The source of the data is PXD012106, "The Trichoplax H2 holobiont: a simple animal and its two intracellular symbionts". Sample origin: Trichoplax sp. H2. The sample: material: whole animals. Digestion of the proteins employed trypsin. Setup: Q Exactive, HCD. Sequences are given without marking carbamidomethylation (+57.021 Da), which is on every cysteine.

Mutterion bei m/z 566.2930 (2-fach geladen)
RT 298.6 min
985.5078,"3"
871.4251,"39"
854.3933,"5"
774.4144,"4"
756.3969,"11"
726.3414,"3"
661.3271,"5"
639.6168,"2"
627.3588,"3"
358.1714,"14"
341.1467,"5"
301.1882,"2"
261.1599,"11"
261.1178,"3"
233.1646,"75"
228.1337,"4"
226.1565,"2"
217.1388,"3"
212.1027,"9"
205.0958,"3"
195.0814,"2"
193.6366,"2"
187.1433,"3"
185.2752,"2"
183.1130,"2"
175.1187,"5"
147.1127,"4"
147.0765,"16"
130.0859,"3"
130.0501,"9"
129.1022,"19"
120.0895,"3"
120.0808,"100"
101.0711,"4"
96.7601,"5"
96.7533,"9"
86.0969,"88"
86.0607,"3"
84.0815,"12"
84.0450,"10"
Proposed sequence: FIDERLPNQ
ID confidence: 99%
Could also be: n/a
Theoretical neutral mass: 1130.5720 Da | Precursor error: -0.5 ppm | Bond coverage: 7 of 8 | Source protein: palmitoyl-protein hydrolase (TRIADDRAFT_63333, B3S2C9) | Residues: 202-210 | Precursor neutral mass: 1130.571 Da
Labelled peaks: 84.0450 [immonium E-H2O], 86.0969 [immonium L/I], 101.0711 [immonium Q], 120.0808 [immonium F], 130.0501 [y1-NH3], 147.0765 [y1], 212.1027 [int. PN], 233.1646 [a2], 261.1178 [y2], 261.1599 [b2], 341.1467 [y3-NH3], 358.1714 [y3], 627.3588 [y5], 661.3271 [b5], 756.3969 [y6], 774.4144 [b6], 854.3933 [y7-NH3], 871.4251 [y7], 985.5078 [b8]